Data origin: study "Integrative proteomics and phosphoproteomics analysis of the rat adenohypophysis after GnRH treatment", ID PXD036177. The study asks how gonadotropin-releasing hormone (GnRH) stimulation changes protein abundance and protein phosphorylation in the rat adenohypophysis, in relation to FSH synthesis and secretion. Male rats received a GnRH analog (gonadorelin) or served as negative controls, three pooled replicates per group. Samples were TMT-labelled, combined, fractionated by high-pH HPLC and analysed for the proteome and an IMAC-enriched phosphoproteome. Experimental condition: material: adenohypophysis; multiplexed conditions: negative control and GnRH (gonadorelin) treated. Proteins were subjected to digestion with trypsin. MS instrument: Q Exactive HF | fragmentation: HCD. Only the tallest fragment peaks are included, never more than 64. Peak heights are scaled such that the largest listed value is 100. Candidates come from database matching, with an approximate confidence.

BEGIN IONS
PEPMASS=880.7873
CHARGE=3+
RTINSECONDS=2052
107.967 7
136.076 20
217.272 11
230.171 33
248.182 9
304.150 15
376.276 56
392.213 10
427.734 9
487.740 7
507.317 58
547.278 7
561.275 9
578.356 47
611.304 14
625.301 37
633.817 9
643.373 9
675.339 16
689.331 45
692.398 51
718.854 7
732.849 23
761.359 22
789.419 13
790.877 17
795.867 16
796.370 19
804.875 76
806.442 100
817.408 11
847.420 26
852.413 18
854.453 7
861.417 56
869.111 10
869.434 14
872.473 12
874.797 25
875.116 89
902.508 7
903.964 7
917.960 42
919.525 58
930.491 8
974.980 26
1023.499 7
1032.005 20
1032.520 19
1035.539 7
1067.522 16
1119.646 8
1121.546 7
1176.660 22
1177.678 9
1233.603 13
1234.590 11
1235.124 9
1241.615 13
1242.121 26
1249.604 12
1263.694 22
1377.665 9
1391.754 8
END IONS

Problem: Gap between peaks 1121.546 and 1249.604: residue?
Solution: Difference 128.058, in line with glutamine (Q) (residue mass 128.059).

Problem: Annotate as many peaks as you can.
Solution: 376.276 (y1); 507.317 (y2); 578.356 (y3); 692.398 (y4); 806.442 (y5); 919.525 (y6); 1119.646 (y8); 1176.660 (y9); 1263.694 (y10); 1391.754 (y11); 643.373 (b3); 487.740 (b6^2+); 1121.546 (b7); 561.275 (b7^2+); 1249.604 (b8); 625.301 (b8^2+); 1377.665 (b9); 689.331 (b9^2+); 732.849 (b10^2+); 761.359 (b11^2+); 804.875 (b12^2+); 861.417 (b13^2+); 917.960 (b14^2+); 974.980 (b15^2+); 1032.005 (b16^2+); 1067.522 (b17^2+); 789.419 (y5-NH3); 902.508 (y6-NH3); 795.867 (b12-H2O^2+); 796.370 (b12-NH3^2+); 852.413 (b13-H2O^2+); 1023.499 (b16-NH3^2+); 875.116 (precursor-NH3^3+); 230.171 (cleaved tag)

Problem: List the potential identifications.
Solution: (+229.16)-QRENGC(+57.02)FQQSGSLLNNAMK(+229.16)
Confidence: highly likely, 95%
Close rivals: (+229.16)-RQENGC(+57.02)FQQSGSLLNNAMK(+229.16), less likely, 5%
The peaks leave doubt about the order of one residue pair.

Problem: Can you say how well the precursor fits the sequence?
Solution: Using the theoretical m/z of 880.7844, one obtains an error of +3.3 ppm.

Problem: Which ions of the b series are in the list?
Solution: b3, b6, b7, b8, b9, b10, b11, b12, b13, b14, b15, b16 and b17.

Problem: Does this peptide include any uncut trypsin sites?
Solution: The enzyme failed to cut after R2, giving a count of 1.

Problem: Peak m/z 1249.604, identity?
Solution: mz=1249.604; ion=b8; description=the first 8 residues (QRENGCFQ), charge 1+